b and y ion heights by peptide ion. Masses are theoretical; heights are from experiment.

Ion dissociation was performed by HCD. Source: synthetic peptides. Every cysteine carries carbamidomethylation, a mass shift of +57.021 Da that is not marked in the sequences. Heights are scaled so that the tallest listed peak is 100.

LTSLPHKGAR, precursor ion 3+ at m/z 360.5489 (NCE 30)
175.119	8	y1
215.139	5	b2
284.669	39	y5^2+
303.178	18	y3
333.196	100	y6^2+
389.738	9	y7^2+
431.272	35	y4
433.254	8	y8^2+
483.778	15	y9^2+
568.331	22	y5
665.384	88	y6
778.468	4	y7
865.500	1	y8

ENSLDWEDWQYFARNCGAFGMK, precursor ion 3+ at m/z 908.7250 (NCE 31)
147.113	28	y1
244.093	26	b2
331.125	18	b3
335.175	25	y3
482.243	23	y4
629.795	11	y11^2+
711.326	17	y12^2+
775.356	28	y13^2+
868.395	72	y14^2+
925.909	66	y15^2+
990.430	60	y16^2+
1040.476	8	y9
1083.470	80	y17^2+
1111.514	9	y10
1140.983	100	y18^2+
1197.525	18	y19^2+
1241.041	32	y20^2+
1258.582	9	y11
1421.645	13	y12

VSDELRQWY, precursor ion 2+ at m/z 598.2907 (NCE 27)
182.081	31	y1
187.108	32	b2
302.135	7	b3
368.160	9	y2
414.714	5	b7^2+
431.177	7	b4
496.219	2	y3
505.241	2	y7^2+
507.754	11	b8^2+
544.261	2	b5
548.757	3	y8^2+
652.320	29	y4
700.362	14	b6
765.404	29	y5
828.421	50	b7
894.447	25	y6
1009.474	90	y7
1014.500	32	b8
1096.506	100	y8

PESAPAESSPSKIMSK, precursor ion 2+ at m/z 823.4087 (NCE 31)
147.113	5	y1
227.103	29	b2
234.145	12	y2
314.135	36	b3
365.185	16	y3
385.172	34	b4
478.269	7	y4
482.225	4	b5
553.262	1	b6
582.800	1	y11^2+
606.364	1	y5
631.326	37	y12^2+
641.320	2	b13^2+
666.845	8	y13^2+
682.304	6	b7
710.361	15	y14^2+
769.336	2	b8
774.882	6	y15^2+
790.449	18	y7
856.368	4	b9
877.481	12	y8
964.513	25	y9
1093.556	11	y10
1164.593	9	y11
1168.548	4	b12
1261.646	100	y12
1281.632	4	b13
1332.683	6	y13
1412.673	4	b14
1419.715	13	y14
1548.757	2	y15

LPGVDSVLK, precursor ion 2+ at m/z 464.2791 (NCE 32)
147.113	7	y1
211.144	4	b2
260.197	5	y2
407.737	100	y8^2+
446.297	4	y4
561.324	6	y5
660.393	5	y6
668.361	3	b7
717.414	32	y7
814.467	18	y8

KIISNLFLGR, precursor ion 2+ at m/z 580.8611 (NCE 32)
175.119	9	y1
232.140	4	y2
242.186	7	b2
345.224	4	y3
355.270	5	b3
442.302	1	b4
492.293	9	y4
605.377	10	y5
719.420	17	y6
806.452	53	y7
919.536	100	y8
929.582	1	b8
1032.620	30	y9

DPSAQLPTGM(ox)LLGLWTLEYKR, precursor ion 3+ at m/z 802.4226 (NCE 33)
175.119	26	y1
213.087	19	b2
300.119	28	b3
303.214	5	y2
371.156	15	b4
466.277	21	y3
499.215	49	b5
583.322	8	y9^2+
595.320	19	y4
612.299	45	b6
639.864	3	y10^2+
696.406	2	y11^2+
708.404	21	y5
769.924	3	y12^2+
798.434	5	y13^2+
809.452	49	y6
848.958	3	y14^2+
867.421	10	b9
897.485	47	y15^2+
954.027	13	y16^2+
995.531	63	y7
1014.456	15	b10
1108.615	18	y8
1127.540	4	b11
1165.636	100	y9
1278.720	35	y10
1297.646	2	b13
1391.805	14	y11
1595.861	4	y13
1697.857	2	b16
1793.962	4	y15

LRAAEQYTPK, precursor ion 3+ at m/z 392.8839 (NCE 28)
147.113	27	y1
171.118	4	b3^2+
206.637	3	b4^2+
244.166	100	y2
254.642	2	y4^2+
270.192	17	b2
271.158	12	b5^2+
335.188	2	b6^2+
341.230	26	b3
345.213	31	y3
412.267	76	b4
508.277	32	y4
515.769	2	b9^2+
532.280	2	y9^2+
541.309	67	b5
636.335	13	y5
669.368	24	b6
765.378	4	y6
832.431	2	b7

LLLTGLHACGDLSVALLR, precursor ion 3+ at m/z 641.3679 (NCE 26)
227.175	26	b2
340.259	3	b3
401.287	2	y3
472.324	6	y4
518.784	2	b10^2+
571.393	3	y5
576.298	2	b11^2+
632.840	2	b12^2+
656.346	5	y12^2+
658.425	4	y6
712.888	3	y13^2+
741.398	9	y14^2+
771.509	2	y7
791.922	31	y15^2+
848.464	100	y16^2+
905.006	14	y17^2+
943.557	2	y9
1036.561	2	b10
1103.588	2	y10
1151.588	2	b11
1174.625	3	y11

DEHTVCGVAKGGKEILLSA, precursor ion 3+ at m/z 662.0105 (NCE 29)
177.087	100	y2
245.077	14	b2
290.171	26	y3
382.136	44	b3
400.156	7	b7^2+
403.255	5	y4
449.690	7	b8^2+
483.183	30	b4
508.311	7	y10^2+
549.256	7	b10^2+
577.767	5	b11^2+
582.252	19	b5
670.325	16	b13^2+
734.846	30	b14^2+
742.282	9	b6
751.424	12	y15^2+
791.388	58	b15^2+
799.304	23	b7
801.948	26	y16^2+
847.930	56	b16^2+
870.477	12	y17^2+
887.520	14	y9
898.372	21	b8
904.472	35	b17^2+
969.409	23	b9
1015.615	7	y10
1086.652	7	y11